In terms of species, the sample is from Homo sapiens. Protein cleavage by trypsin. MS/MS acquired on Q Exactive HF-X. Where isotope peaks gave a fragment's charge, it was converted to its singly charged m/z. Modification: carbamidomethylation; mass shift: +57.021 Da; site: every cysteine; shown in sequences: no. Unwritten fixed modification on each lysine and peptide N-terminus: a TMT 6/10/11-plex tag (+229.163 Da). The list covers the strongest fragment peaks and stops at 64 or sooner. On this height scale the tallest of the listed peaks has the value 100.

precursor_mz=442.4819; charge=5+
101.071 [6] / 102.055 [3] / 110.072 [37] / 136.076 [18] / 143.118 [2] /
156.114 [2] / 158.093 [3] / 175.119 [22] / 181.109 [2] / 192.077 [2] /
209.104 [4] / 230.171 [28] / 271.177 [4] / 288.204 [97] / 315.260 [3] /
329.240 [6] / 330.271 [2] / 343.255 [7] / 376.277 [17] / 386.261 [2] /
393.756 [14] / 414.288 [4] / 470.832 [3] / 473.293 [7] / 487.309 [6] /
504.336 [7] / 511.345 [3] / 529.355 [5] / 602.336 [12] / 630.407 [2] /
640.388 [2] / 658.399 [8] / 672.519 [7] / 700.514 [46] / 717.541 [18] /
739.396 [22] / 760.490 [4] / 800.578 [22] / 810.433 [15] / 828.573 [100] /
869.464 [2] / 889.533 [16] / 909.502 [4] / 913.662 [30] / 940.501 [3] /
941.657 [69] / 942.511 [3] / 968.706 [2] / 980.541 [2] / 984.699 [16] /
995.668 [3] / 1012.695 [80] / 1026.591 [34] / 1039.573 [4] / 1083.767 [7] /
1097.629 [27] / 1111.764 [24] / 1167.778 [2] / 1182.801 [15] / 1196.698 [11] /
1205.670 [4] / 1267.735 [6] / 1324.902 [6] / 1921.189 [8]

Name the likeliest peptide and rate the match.
LKQLAVAHEKDIR - 0.99

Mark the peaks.
101.071 -> immonium Q | 102.055 -> immonium E | 110.072 -> immonium H | 158.093 -> y1-NH3 | 175.119 -> y1 | 181.109 -> internal AH-CO | 209.104 -> internal AH | 230.171 -> tag ion | 271.177 -> y2-NH3 | 288.204 -> y2 | 315.260 -> a1 | 343.255 -> b1 | 473.293 -> internal KD | 487.309 -> internal EK | 602.336 -> internal EKD | 672.519 -> a2 | 700.514 -> b2 | 739.396 -> internal HEKD | 760.490 -> y4 | 800.578 -> a3 | 828.573 -> b3 | 889.533 -> y5 | 913.662 -> a4 | 941.657 -> b4 | 984.699 -> a5 | 995.668 -> b5-NH3 | 1012.695 -> b5 | 1026.591 -> y6 | 1083.767 -> a6 | 1097.629 -> y7 | 1111.764 -> b6 | 1182.801 -> b7 | 1196.698 -> y8 | 1267.735 -> y9 | 1921.189 -> b11